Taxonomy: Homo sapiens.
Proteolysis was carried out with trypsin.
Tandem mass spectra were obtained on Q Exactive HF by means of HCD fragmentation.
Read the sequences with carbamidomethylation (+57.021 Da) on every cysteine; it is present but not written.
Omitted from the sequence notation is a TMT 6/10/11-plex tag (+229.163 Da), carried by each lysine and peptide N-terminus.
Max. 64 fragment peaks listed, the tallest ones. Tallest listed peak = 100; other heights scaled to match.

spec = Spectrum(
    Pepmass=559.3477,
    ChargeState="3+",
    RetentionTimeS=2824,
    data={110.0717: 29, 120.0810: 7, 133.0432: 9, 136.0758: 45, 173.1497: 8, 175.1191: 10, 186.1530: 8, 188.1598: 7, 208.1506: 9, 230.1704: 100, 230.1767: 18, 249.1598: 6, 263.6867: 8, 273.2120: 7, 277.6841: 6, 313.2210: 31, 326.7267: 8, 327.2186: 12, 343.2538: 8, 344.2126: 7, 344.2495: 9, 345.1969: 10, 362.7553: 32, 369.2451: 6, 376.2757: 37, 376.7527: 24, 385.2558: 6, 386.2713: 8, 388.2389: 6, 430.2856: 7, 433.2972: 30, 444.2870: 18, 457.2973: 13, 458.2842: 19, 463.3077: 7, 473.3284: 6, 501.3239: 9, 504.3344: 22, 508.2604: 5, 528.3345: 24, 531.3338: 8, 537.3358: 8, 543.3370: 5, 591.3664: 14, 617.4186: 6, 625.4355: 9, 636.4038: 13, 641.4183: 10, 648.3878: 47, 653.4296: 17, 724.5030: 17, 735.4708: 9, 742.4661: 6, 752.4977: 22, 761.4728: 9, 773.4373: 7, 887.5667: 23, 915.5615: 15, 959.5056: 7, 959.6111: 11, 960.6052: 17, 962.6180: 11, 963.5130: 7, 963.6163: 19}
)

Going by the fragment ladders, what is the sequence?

The precursor, m/z 559.3477 with charge state 3+, has neutral mass 1675.021 Da.

With water plus a proton (19.018) as the starting point, the y ladder from the C-terminus reads:
y1 376.2757: +357.2579 = K(+229.16)
y2 433.2972: +57.0215 = G
y3 504.3344: +71.0372 = A
y4 591.3664: +87.0320 = S
y5 648.3878: +57.0214 = G
y6 761.4728: +113.0850 = L/I
From the end of the y ladder to the whole peptide (MH+): 914.56 = an unassigned stretch

From a start of one proton (1.007), the b ions read from the N-terminal end:
b1 386.2713: +385.2640 = R with the terminal +229.16
b 653.4296: +267.1583 = an unassigned stretch
b 752.4977: +99.0681 = V
b 915.5615: +163.0638 = Y

Reading, N- to C-terminus: R(267.1583 Da)VYLGSAGK (unresolved stretches are given as masses). Any L could be I.

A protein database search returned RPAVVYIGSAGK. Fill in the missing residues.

267.1583: PAV, 267.158 by calculation
The peptide's calculated mass is 1675.019 Da.

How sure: 99%
Matched peaks: 230.17 [whole tag], 648.39 [y5], 136.08 [Imm-Y], 376.28 [y1], 433.30 [y2], 376.75 [b5²⁺], 887.57 [a6], 504.33 [y3], 752.50 [b5], 458.28 [b6²⁺], 724.50 [a5], 653.43 [b4], 915.56 [b6], 591.37 [y4], 636.40 [b4-NH3], 327.22 [b4²⁺], 625.44 [a4], 735.47 [b5-NH3], 761.47 [y6], 386.27 [b1], 537.34 [b3-NH3], 277.68 [b3²⁺], 543.34 [b8²⁺]